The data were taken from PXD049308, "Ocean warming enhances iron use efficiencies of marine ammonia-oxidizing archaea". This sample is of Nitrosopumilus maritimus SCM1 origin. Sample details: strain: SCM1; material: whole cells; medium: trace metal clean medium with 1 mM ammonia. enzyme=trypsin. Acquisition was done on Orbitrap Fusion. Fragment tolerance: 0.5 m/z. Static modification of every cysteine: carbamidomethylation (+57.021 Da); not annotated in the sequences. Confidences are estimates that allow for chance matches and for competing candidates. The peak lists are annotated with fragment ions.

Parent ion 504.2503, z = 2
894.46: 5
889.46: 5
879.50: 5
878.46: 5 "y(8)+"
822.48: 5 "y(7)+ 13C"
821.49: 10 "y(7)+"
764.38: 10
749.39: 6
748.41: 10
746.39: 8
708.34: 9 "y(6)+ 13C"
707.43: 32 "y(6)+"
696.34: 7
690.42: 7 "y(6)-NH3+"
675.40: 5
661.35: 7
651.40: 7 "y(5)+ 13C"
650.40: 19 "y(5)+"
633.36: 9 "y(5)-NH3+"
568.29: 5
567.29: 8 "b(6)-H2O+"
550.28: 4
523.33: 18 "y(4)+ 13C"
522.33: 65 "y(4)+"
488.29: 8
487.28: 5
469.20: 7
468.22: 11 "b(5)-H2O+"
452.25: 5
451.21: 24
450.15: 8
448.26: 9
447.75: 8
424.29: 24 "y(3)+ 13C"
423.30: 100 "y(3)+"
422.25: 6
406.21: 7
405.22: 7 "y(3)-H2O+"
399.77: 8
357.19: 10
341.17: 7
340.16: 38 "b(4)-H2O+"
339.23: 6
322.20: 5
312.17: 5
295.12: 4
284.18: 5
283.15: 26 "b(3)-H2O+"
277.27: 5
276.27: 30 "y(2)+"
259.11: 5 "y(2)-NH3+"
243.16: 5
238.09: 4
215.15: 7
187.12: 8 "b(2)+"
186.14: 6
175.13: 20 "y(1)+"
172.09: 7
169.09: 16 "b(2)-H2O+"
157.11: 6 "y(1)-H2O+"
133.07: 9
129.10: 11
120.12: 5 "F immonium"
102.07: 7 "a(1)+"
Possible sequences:
* EGNGQVFTR | 99%
Modifications: none
Precursor error: +2.8 ppm
Matched intensity: 65%
Bonds covered: 8 of 8
Organism: Nitrosopumilus maritimus
Order not fixed by the main ion series: none